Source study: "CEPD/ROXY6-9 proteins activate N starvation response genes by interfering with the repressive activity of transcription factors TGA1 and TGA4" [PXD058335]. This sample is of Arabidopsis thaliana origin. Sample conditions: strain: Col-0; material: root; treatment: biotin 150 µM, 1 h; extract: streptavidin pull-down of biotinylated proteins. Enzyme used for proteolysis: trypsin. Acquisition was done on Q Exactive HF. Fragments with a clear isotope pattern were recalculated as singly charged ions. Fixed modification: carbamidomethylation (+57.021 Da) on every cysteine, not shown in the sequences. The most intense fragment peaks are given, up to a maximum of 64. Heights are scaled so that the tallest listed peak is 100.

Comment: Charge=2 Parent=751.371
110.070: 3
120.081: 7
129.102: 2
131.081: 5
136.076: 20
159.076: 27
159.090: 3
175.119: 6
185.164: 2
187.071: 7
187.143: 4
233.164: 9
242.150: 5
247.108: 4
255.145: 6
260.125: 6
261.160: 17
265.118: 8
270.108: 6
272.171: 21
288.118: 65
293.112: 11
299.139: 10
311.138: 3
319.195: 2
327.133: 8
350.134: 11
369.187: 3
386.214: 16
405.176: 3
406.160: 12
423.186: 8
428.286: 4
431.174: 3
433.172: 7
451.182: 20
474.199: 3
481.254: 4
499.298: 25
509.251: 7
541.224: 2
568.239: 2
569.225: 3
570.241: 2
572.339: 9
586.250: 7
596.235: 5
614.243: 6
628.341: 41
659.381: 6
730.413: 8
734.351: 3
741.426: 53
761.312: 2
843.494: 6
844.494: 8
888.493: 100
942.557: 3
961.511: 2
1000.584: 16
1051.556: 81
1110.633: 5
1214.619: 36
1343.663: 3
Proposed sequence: TGEYYFLELNPR 99%
Elemental formula: C70H100N16O21
Calculated monoisotopic mass: 1500.7249 Da
Matched intensity: 83%
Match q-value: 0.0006
Neutral mass: 1500.727 Da
Residues the ladder does not order: T1-G2
Assigned peaks:
110.070: 3 [unknown]
120.081: 7 [F immonium]
129.102: 2 [unknown]
131.081: 5 [a2]
136.076: 20 [Y immonium]
159.076: 27 [b2]
159.090: 3 [unknown]
175.119: 6 [y1]
185.164: 2 [unknown]
187.071: 7 [GE internal]
187.143: 4 [unknown]
233.164: 9 [FL-28 internal]
242.150: 5 [unknown]
247.108: 4 [unknown]
255.145: 6 [y2-17]
260.125: 6 [a3]
261.160: 17 [FL internal]
265.118: 8 [EY-28 internal]
270.108: 6 [b3-18]
272.171: 21 [y2]
288.118: 65 [b3]
293.112: 11 [EY internal]
299.139: 10 [YY-28 internal]
311.138: 3 [YF internal]
319.195: 2 [unknown]
327.133: 8 [YY internal]
350.134: 11 [GEY internal]
369.187: 3 [y3-17]
386.214: 16 [y3]
405.176: 3 [unknown]
406.160: 12 [unknown]
423.186: 8 [a4]
428.286: 4 [unknown]
431.174: 3 [unknown]
433.172: 7 [b4-18]
451.182: 20 [b4]
474.199: 3 [YYF internal]
481.254: 4 [unknown]
499.298: 25 [y4]
509.251: 7 [unknown]
541.224: 2 [unknown]
568.239: 2 [unknown]
569.225: 3 [unknown]
570.241: 2 [unknown]
572.339: 9 [unknown]
586.250: 7 [a5]
596.235: 5 [b5-18]
614.243: 6 [b5]
628.341: 41 [y5]
659.381: 6 [unknown]
730.413: 8 [unknown]
734.351: 3 [unknown]
741.426: 53 [y6]
761.312: 2 [b6]
843.494: 6 [unknown]
844.494: 8 [unknown]
888.493: 100 [y7]
942.557: 3 [unknown]
961.511: 2 [unknown]
1000.584: 16 [unknown]
1051.556: 81 [y8]
1110.633: 5 [unknown]
1214.619: 36 [y9]
1343.663: 3 [y10]